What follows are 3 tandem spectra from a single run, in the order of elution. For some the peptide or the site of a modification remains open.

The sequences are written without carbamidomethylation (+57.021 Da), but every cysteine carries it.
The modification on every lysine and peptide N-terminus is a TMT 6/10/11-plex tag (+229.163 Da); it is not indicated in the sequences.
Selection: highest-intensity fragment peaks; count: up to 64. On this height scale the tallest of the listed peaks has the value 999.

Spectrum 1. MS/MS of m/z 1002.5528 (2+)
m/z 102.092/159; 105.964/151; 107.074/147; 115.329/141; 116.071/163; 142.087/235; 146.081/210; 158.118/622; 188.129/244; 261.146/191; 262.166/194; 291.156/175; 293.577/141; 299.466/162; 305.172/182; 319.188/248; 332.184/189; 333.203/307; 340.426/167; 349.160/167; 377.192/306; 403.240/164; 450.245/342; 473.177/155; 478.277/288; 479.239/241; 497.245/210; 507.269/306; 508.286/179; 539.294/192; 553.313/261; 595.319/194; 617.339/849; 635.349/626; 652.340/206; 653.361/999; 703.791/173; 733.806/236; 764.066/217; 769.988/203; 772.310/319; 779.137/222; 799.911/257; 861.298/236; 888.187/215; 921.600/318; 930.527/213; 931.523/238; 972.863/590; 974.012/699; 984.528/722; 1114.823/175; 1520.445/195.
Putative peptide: unassigned

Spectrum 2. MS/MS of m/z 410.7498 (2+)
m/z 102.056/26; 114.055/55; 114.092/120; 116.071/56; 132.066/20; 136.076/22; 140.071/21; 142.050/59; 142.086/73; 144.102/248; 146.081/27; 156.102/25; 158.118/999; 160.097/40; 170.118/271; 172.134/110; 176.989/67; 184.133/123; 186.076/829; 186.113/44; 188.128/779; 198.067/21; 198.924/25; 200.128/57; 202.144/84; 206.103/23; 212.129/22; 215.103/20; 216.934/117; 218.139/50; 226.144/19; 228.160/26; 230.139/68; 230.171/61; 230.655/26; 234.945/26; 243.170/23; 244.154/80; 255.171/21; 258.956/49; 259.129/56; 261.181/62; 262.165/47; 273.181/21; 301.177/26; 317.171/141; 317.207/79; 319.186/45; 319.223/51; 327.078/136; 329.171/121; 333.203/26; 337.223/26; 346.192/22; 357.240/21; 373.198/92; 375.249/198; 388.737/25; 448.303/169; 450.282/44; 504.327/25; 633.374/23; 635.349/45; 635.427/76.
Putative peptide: unidentified

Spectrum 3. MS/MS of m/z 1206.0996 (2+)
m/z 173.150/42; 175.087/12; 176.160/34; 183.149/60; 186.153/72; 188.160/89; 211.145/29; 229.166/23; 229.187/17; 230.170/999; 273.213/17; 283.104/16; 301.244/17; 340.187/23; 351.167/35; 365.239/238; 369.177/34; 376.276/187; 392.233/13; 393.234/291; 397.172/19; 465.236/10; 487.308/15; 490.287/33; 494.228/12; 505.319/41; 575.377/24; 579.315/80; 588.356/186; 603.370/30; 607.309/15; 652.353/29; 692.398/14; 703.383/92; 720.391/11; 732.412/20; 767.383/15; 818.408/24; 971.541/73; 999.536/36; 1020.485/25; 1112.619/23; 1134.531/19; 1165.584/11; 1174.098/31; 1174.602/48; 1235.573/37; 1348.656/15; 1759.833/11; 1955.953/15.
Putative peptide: unidentified

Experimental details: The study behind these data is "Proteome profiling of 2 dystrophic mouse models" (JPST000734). organism=Mus musculus. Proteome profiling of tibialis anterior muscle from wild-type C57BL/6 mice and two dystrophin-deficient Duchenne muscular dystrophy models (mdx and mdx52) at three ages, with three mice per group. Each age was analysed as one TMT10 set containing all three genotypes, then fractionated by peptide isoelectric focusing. The sample: strain: C57BL/6 background; material: tibialis anterior muscle; health: mixed: healthy and Duchenne muscular dystrophy models; time: 80 weeks of age; multiplexed genotypes: wild type, mdx, mdx52 (3 mice each); fraction: IEF fraction 43. Cleaved with trypsin. These are HCD spectra acquired on Q Exactive.